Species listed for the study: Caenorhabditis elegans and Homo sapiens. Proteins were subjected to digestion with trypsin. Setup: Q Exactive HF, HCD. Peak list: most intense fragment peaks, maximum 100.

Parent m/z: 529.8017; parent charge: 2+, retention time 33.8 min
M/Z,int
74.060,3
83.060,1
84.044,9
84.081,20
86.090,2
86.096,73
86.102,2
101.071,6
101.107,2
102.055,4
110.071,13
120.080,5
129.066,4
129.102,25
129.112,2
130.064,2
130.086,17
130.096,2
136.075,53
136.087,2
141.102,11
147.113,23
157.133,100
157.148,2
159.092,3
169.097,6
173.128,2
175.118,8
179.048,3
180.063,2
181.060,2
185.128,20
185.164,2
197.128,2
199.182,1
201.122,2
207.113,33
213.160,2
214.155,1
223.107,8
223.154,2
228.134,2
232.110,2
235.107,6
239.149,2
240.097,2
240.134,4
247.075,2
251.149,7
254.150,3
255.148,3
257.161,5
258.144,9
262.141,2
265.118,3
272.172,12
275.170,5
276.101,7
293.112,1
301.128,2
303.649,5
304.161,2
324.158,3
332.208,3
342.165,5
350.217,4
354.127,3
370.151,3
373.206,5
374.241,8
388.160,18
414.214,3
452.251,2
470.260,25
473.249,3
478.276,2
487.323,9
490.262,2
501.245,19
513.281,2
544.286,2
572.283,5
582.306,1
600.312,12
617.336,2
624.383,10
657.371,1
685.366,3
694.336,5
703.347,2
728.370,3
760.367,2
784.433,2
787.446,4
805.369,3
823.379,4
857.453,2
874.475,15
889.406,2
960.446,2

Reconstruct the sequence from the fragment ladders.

The precursor ion at m/z 529.8017 carries charge 2+, so its neutral mass is 1057.589 Da.

Take water plus a proton (19.018) as the start and read the y series from the C-terminus:
y1 147.113: +128.095 = K
y2 275.170: +128.057 = Q
y3 374.241: +99.071 = V
y4 487.323: +113.082 = L/I
y5 624.383: +137.060 = H
y6 787.446: +163.063 = Y
y7 874.475: +87.029 = S
Beyond the last y ion, up to the whole peptide (MH+): 184.12 = possibly A + L/I (order not shown)

b-ion ladder, read starting at the N-terminus, from a single proton (1.007):
b2 185.128: +184.121 = possibly A + L/I (order not shown)
b? 572.283: +387.155 = an unassigned stretch
b? 685.366: +113.083 = L/I
b? 784.433: +99.067 = V
Taking water and the last b ion from MH+ leaves 256.15 = possibly K + Q (order not shown)

Reading, N- to C-terminus: [gap 184.121]SYHLVQK (unresolved stretches are given as masses). Mass does not tell L from I, so L stands for either.

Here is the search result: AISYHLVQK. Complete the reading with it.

184.121 = AI (calculated 184.121)
The whole peptide comes to 1057.592 Da, against 1057.589 measured.

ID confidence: confident
Assigned peaks:
84.044,immonium Q-NH3
84.081,immonium K-NH3
86.096,immonium L/I
101.071,immonium Q
101.107,immonium K
110.071,immonium H
129.102,y1-H2O
130.086,y1-NH3
136.075,immonium Y
147.113,y1
157.133,a2
173.128,int(IS-CO)
185.128,b2
185.164,int(LV-CO)
201.122,int(IS)
213.160,int(LV)
223.154,int(HL-CO)
228.134,int(VQ)
251.149,int(HL)
254.150,b3-H2O
257.161,y2-H2O
258.144,y2-NH3
275.170,y2
301.128,int(YH)
350.217,int(HLV)
370.151,int(SYH-H2O)
374.241,y3
388.160,int(SYH)
414.214,int(YHL)
478.276,int(HLVQ)
487.323,y4
501.245,int(ISYH)
513.281,int(YHLV)
544.286,a5
572.283,b5
624.383,y5
657.371,a6
685.366,b6
784.433,b7
787.446,y6
857.453,y7-NH3
874.475,y7